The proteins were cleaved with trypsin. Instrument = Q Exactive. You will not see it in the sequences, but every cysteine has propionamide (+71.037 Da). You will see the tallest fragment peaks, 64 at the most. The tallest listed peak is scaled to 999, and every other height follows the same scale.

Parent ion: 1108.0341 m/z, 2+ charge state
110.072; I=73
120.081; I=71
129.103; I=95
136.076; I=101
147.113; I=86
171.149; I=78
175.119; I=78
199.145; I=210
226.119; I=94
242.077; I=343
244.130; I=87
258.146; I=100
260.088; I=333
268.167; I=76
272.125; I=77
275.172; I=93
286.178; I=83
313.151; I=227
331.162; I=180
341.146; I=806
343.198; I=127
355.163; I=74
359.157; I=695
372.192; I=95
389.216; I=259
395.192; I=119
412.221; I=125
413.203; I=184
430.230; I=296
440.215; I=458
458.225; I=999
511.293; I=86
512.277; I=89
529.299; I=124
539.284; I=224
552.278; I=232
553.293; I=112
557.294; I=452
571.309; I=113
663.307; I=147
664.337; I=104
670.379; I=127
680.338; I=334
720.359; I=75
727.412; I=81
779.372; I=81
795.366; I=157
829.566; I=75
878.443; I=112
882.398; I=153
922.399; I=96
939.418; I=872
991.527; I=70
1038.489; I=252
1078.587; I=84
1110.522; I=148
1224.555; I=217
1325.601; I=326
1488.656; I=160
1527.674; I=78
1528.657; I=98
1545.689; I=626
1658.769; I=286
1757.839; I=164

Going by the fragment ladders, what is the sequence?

The 2+ precursor ion, m/z 1108.0341, has neutral mass 2214.054 Da.

Beginning at water plus a proton (19.018), read the y ions from the C-terminus:
y1 147.113: +128.095 = K
y2 275.172: +128.059 = Q
y3 389.216: +114.044 = N
y4 552.278: +163.062 = Y
y5 680.338: +128.060 = Q
y6 795.366: +115.028 = D
y7 882.398: +87.032 = S
y8 939.418: +57.020 = G
y9 1038.489: +99.071 = V
y 1224.555: +186.066 = perhaps W, or A + D, or E + G (order unknown)
y 1325.601: +101.046 = T
y 1488.656: +163.055 = Y
y 1545.689: +57.033 = G
y 1658.769: +113.080 = L/I
y 1757.839: +99.070 = V
The last y ion falls 457.22 short of MH+, which corresponds to an open gap

For the b series, read from the N-terminus and start from a proton (1.007):
b 260.088: +259.081 = perhaps M + Q (order unknown)
b 359.157: +99.069 = V
b 458.225: +99.068 = V
b 557.294: +99.069 = V
b 670.379: +113.085 = L/I

So far the sequence reads (259.081 Da)VVVLGYT(186.066 Da)VGSDQYNQK, with masses in place of the unread parts. Read L as L or I.

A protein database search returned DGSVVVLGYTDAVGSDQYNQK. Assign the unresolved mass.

259.081 = DGS (calculated 259.080)
186.066 = DA (calculated 186.064)
Peptide mass: 2214.044 Da (calculated).

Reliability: firm, 99%
Fragment assignments: 129.10 = y1-H2O; 136.08 = immonium Y; 147.11 = y1; 171.15 = internal VV-CO; 199.15 = internal VV; 226.12 = internal GSV-H2O; 242.08 = b3-H2O; 244.13 = internal GSV; 258.15 = y2-NH3; 260.09 = b3; 268.17 = internal SVV-H2O; 275.17 = y2; 286.18 = internal SVV; 331.16 = a4; 341.15 = b4-H2O; 343.20 = internal GSVV; 359.16 = b4; 372.19 = y3-NH3; 389.22 = y3; 430.23 = a5; 440.22 = b5-H2O; 458.23 = b5; 529.30 = a6; 539.28 = b6-H2O; 552.28 = y4; 557.29 = b6; 663.31 = y12++; 670.38 = b7; 680.34 = y5; 795.37 = y6; 882.40 = y7; 922.40 = y8-NH3; 939.42 = y8; 1038.49 = y9; 1224.56 = y11; 1325.60 = y12; 1488.66 = y13; 1527.67 = y14-H2O; 1528.66 = y14-NH3; 1545.69 = y14; 1658.77 = y15; 1757.84 = y16